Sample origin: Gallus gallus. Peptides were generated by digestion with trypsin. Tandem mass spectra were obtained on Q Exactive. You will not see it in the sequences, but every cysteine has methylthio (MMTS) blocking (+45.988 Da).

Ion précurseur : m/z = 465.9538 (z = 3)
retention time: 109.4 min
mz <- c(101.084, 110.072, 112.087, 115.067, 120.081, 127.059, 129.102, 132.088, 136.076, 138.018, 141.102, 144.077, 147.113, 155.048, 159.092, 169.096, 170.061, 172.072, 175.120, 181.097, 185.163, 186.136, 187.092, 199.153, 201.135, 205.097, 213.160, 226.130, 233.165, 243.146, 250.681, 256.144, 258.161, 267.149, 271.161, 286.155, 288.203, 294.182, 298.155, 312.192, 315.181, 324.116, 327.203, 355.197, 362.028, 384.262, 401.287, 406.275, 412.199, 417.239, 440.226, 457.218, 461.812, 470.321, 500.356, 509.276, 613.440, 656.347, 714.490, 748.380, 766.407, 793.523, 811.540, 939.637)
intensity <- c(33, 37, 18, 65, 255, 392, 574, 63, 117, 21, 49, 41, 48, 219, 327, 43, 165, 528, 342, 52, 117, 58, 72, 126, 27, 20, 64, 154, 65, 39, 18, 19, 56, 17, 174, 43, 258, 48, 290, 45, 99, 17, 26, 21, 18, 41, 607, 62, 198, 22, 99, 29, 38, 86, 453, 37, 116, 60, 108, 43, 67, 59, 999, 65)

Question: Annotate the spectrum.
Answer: y1 +R (175.120); y2 +L (288.203); y3 +I (401.287); y4 +V (500.356); y4++ (250.681); y5 +L (613.440); y6 +T (714.490); y7 +P (811.540); y7++ (406.275); y8 +K (939.637); y8++ (470.321); b2 +GN (172.072); b4 +VW (457.218); y3-NH3 (384.262); y7-H2O (793.523); y8-NH3++ (461.812); b2-NH3 (155.048); a2 (144.077); a3 (243.146); internal LV-CO (185.163); internal LV (213.160); internal VW-CO (258.161); internal VW (286.155); internal PTL-H2O (294.182); internal PTL (312.192); internal WK (315.181); internal KPT (327.203); imm R-NH3 (112.087); imm W (159.092)

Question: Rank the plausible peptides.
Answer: GNVWKPTLVILR, probability 0.99

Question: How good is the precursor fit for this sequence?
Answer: We calculate m/z 465.9539, so the error is -0.2 ppm.

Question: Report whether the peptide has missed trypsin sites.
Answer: It has none.

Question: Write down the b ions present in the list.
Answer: b2 and b4.